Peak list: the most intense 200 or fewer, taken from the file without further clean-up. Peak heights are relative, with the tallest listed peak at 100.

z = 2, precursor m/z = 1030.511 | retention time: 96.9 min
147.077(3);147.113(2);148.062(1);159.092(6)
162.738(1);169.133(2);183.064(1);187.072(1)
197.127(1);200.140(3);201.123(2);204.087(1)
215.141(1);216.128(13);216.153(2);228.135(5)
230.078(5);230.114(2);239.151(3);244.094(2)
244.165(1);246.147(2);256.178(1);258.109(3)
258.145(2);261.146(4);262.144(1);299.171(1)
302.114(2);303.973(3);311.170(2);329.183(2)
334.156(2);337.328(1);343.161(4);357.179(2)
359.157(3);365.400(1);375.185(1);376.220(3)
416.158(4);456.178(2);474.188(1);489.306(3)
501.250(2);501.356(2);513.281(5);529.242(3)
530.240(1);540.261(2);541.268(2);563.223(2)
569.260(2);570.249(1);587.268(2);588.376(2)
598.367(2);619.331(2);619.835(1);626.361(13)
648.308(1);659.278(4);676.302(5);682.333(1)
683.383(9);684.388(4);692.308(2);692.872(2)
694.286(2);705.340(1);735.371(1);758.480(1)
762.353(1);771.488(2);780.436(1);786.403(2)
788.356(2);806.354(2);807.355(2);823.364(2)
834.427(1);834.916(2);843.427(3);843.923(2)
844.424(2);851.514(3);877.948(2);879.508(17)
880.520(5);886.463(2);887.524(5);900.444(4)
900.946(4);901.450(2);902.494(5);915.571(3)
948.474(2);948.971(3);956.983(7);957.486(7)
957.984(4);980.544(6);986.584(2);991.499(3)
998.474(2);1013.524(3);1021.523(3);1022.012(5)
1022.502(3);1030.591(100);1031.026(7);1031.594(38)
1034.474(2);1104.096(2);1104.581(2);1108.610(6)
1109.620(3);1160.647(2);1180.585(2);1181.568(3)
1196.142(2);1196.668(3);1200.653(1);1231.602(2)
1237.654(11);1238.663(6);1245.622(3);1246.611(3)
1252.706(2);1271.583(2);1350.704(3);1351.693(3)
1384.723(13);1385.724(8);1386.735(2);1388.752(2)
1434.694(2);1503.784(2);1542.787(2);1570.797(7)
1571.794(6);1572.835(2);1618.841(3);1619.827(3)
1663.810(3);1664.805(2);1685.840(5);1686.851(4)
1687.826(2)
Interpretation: VREQLGPVTQEFWDNLE 99%
Mods: none
Chemical formula: C92H138N24O30
Intensity explained: 45%
Bond coverage: 14 of 16
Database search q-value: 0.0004
Protein: Apolipoprotein A-I (APOA1, P15497)
Residues: 83-99
Observed mass: 2059.007 Da
Cleavage: one end was not made by the enzyme
Order taken from the database: V1-R2, E3-Q4
Peak annotations: 148.062 [y1]; 159.092 [immonium W]; 169.133 [internal PV-CO]; 197.127 [internal PV]; 200.140 [internal NL-CO]; 201.123 [internal VT]; 228.135 [internal NL]; 230.078 [internal DN]; 230.114 [internal TQ]; 239.151 [b2-NH3]; 256.178 [b2]; 258.109 [internal EQ]; 261.146 [y2]; 299.171 [internal QLG]; 302.114 [internal WD]; 311.170 [internal VTQ-H2O]; 329.183 [internal VTQ]; 334.156 [internal FW]; 343.161 [internal DNL]; 357.179 [y3-H2O]; 359.157 [internal TQE]; 375.185 [y3]; 416.158 [internal WDN]; 513.281 [b4]; 529.242 [internal WDNL]; 530.240 [internal WDNL+i]; 563.223 [internal FWDN]; 598.367 [a5]; 619.331 [b11²⁺]; 619.835 [b11²⁺+i]; 626.361 [b5]; 659.278 [y5-NH3]; 676.302 [y5]; 683.383 [b6]; 684.388 [b6+i]; 692.872 [b12²⁺]; 780.436 [b7]; 823.364 [y6]; 834.427 [b14-H2O²⁺]; 834.916 [b14-NH3²⁺]; 843.427 [b14²⁺]; 843.923 [b14²⁺+i]; 844.424 [b14²⁺+2i]; 851.514 [a8]; 879.508 [b8]; 900.444 [b15²⁺]; 900.946 [b15²⁺+i]; 901.450 [b15²⁺+2i]; 948.474 [b16-NH3²⁺]; 948.971 [b16-NH3²⁺+i]; 956.983 [b16²⁺]; 957.486 [b16²⁺+i]; 957.984 [b16²⁺+2i]; 980.544 [b9]; 1021.523 [parent-H2O²⁺]; 1022.012 [parent-NH3²⁺]; 1108.610 [b10]; 1109.620 [b10+i]; 1237.654 [b11]; 1238.663 [b11+i]; 1384.723 [b12]; 1385.724 [b12+i]; 1386.735 [b12+2i]; 1570.797 [b13]; 1571.794 [b13+i]; 1685.840 [b14]; 1686.851 [b14+i]

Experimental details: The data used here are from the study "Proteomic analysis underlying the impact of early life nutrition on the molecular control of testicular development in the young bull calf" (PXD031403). The sample originates from Bos taurus. Sample conditions: material: testes parenchyma. Digest: trypsin. Instrument: Q Exactive; fragmentation: HCD.